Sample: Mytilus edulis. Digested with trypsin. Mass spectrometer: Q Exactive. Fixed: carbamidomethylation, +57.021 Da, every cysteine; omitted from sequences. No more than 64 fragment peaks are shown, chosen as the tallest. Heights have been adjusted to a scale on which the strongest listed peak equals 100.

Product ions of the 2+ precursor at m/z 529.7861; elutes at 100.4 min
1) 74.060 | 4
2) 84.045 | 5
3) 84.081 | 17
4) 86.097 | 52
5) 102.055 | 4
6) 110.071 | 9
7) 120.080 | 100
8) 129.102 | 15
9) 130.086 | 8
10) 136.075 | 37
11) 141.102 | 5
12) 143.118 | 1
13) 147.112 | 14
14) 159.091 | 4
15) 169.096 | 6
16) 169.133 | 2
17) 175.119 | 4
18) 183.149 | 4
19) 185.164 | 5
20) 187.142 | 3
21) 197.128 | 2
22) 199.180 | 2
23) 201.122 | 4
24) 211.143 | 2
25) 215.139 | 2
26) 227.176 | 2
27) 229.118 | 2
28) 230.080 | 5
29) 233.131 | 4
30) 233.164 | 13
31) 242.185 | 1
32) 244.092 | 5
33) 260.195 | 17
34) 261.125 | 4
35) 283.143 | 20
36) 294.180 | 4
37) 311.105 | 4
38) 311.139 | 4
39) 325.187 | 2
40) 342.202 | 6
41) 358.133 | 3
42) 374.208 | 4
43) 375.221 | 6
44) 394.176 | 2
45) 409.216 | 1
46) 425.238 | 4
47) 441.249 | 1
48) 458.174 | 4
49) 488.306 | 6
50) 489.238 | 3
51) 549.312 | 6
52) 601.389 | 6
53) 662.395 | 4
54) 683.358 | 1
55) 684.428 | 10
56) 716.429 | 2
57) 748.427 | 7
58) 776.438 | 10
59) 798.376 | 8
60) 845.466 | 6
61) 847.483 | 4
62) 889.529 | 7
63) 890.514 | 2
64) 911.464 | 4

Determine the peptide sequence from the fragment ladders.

Neutral precursor mass: 1057.558 Da, from m/z 529.7861 at charge 2+.

In the y series, reading runs from the C-terminus and begins at water plus a proton (19.018):
y1 147.112: +128.094 = K
y2 260.195: +113.083 = L/I
y3 375.221: +115.026 = D
y4 488.306: +113.085 = L/I
y5 601.389: +113.083 = L/I
y6 748.427: +147.038 = M(+15.99)
The whole peptide (MH+) lies 310.14 above the last y ion, matching possibly F + Y (order not shown)

b ions in order from the N-terminus, measured from a proton (1.007):
b2 311.139: +310.132 = possibly F + Y (order not shown)
b3 458.174: +147.035 = M(+15.99)

So far the sequence reads <gap 310.132>M[+15.9949]LLDLK, with masses in place of the unread parts. Read L as L or I.

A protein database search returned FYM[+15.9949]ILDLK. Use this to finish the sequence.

310.132 Da is FY, whose residues add up to 310.132.
Whole peptide: calculated 1057.552 Da, measured 1057.558.

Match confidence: very strong
Assignments:
imm F 120.080
imm L/I 86.097
imm Y 136.075
a2 283.143
imm K-17 84.081
y2 260.195
y1-18 129.102
y1 147.112
y6-64 684.428
y1-17 130.086
y6 748.427
y4 488.306
internal ILD 342.202
y3 375.221
y5 601.389
internal YM[+15.9949] 311.105
b3 458.174
internal M[+15.9949]I-28 233.131
b2 311.139
internal LD-28 201.122
internal M[+15.9949]I 261.125
internal M[+15.9949]IL 374.208
internal M[+15.9949]ILD 489.238
internal IL-28 199.180
internal LD 229.118
b3-64 394.176
internal IL 227.176
y2-18 242.185